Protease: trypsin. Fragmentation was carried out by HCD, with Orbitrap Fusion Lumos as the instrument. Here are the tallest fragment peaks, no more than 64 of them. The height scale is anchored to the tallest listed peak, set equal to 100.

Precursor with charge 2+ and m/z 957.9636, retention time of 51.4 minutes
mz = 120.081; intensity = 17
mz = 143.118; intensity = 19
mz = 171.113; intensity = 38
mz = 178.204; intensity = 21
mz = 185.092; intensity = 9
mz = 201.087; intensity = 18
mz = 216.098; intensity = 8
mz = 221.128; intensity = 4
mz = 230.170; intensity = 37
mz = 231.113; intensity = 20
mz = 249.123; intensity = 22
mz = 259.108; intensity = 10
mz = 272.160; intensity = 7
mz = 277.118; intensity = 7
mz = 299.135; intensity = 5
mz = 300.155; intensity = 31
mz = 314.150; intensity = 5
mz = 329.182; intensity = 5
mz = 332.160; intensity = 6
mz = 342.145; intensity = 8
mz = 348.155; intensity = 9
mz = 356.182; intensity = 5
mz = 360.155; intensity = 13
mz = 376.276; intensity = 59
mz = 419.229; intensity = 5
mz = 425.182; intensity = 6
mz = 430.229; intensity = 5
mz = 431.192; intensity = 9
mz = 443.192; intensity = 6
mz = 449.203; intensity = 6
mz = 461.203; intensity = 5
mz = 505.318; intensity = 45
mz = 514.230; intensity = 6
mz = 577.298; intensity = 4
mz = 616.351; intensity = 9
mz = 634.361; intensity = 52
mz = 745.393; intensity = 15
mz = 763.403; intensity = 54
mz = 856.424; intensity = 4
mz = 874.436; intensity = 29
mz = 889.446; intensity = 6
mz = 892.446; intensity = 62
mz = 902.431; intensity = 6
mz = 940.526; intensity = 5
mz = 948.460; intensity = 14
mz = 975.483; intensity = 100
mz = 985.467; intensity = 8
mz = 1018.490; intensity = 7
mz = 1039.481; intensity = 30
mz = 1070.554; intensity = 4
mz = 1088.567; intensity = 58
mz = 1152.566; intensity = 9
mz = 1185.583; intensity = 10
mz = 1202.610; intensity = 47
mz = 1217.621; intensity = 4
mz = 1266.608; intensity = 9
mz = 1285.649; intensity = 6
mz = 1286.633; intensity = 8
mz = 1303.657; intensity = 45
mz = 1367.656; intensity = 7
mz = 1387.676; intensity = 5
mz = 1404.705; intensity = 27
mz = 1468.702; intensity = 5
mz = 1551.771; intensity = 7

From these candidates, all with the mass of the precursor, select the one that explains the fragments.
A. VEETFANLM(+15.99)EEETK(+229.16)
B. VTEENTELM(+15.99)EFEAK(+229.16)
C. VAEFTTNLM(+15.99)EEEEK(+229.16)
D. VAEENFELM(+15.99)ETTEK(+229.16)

Candidate C, VAEFTTNLM(+15.99)EEEEK(+229.16). The b and y ions that match come to 1 for A, 1 for B, 12 for C and 4 for D.

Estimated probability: 99%
Peak labels:
y6-CH4SO 975.483
y5 892.446
y1 376.276
y7-CH4SO 1088.567
y4 763.403
y3 634.361
y8-CH4SO 1202.610
y2 505.318
y9-CH4SO 1303.657
b2 171.113
tag ion 230.170
b3 300.155
y6 1039.481
y5-H2O 874.436
y10-CH4SO 1404.705
FT internal 249.123
FT-H2O internal 231.113
a2 143.118
AE internal 201.087
imm F 120.081
y4-H2O 745.393
EF-H2O internal 259.108
y7 1152.566
y8 1266.608
y3-H2O 616.351
AEF internal 348.155
TN internal 216.098
y9 1367.656
EF internal 277.118
a3 272.160
y11-CH4SO 1551.771
AEFT internal 449.203
TNL internal 329.182
TTNL internal 430.229
y10 1468.702
FT-CO internal 221.128